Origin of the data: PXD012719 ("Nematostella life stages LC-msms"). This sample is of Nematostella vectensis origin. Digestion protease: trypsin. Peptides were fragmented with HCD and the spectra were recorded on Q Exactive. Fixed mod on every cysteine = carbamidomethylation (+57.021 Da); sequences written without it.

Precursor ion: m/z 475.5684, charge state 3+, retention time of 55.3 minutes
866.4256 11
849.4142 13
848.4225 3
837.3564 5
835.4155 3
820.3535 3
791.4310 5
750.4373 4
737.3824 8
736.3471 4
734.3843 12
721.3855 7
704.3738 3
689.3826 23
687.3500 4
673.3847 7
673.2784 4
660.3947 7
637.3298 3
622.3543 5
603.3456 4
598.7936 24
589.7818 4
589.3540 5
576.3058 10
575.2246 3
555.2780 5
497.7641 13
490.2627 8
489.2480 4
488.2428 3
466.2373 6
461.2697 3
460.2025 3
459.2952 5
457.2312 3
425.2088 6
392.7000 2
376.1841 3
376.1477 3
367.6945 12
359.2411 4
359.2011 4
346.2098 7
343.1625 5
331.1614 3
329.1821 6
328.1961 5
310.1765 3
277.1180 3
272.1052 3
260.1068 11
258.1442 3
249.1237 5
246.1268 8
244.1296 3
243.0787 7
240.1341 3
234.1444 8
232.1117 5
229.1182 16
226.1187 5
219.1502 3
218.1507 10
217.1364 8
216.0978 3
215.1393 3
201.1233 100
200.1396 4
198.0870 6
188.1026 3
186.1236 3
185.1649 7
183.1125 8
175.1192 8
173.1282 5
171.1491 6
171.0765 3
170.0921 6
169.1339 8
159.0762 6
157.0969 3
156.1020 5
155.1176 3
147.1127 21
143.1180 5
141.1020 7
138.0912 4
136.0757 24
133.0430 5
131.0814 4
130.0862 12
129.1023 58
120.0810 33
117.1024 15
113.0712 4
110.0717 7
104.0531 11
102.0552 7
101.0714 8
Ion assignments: imm. Q (101.0714); imm. E (102.0552); y1-H2O (129.1023); y1-NH3 (130.0862); imm. Y (136.0757); y1 (147.1127); y2-H2O (200.1396); a2 (201.1233); y2 (218.1507); b2 (229.1182); y3-H2O (328.1961); y3-NH3 (329.1821); int SDK (331.1614); y3 (346.2098); y4 (459.2952); int SDKE (460.2025); y8-NH3++ (489.2480); y8++ (497.7641); y9++ (555.2780); y10++ (598.7936); y5 (622.3543); y6 (737.3824); y7-H2O (848.4225); y7 (866.4256)
Peptide: DLSDKEDYIQAK
Estimated probability: 99%
Calculated monoisotopic mass: 1423.6831 Da | Bonds covered: 10 of 11 | Source protein: Tubulin-specific chaperone A (NEMVEDRAFT_v1g184658, A7S1Y3) | Location: 91-102 | Species: Nematostella vectensis | Residues whose order the peaks leave open: D1-L2